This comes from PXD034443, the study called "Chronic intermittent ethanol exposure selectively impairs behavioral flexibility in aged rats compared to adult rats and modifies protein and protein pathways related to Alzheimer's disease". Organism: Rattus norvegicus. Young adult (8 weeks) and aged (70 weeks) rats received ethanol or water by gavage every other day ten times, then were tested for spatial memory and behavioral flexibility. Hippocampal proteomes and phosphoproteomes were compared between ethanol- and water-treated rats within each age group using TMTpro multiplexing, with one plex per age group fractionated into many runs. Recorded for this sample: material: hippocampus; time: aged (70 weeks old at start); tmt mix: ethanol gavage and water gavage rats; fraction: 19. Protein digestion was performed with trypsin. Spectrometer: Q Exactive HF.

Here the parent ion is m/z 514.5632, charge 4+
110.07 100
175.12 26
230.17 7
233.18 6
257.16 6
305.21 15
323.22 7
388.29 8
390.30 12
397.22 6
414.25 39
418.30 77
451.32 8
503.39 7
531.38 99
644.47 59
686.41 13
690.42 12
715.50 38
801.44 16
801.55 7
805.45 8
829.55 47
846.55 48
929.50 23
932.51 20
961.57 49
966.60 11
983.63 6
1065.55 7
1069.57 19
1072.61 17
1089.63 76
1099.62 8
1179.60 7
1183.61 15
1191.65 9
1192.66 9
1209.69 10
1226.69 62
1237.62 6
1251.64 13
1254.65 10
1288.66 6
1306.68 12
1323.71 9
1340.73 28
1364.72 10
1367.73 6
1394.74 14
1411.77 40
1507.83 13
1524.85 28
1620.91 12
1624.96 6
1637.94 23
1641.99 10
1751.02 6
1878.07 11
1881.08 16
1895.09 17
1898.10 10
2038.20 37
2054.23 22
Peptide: [+304.2071]-LILANHQDK[+304.2071]PAAR [99%]
Molecular formula: C79[13C]14H157N23[15N]4O24 | Calculated mass: 2054.2246 Da | Precursor neutral mass: 2054.224 Da | Specificity: one end was not made by the enzyme | Residues the ladder does not order: P10-A12
Peak identities: {"imm H": 110.07, "y1+": 175.12, "whole tag": 305.21, "a1+": 390.30, "y4-NH3+": 397.22, "y4+": 414.25, "b1+": 418.30, "a2+": 503.39, "b2+": 531.38, "b3+": 644.47, "b4+": 715.50, "a5+": 801.55, "b5+": 829.55, "y5+": 846.55, "y6+": 961.57, "b6+": 966.60, "y7-NH3+": 1072.61, "y7+": 1089.63, "b8-NH3+": 1192.66, "b8+": 1209.69, "y8+": 1226.69, "y9-NH3+": 1323.71, "y9+": 1340.73, "y10-NH3+": 1394.74, "y10+": 1411.77, "y11-NH3+": 1507.83, "y11+": 1524.85, "y12-NH3+": 1620.91, "b9-NH3+": 1624.96, "y12+": 1637.94, "b9+": 1641.99}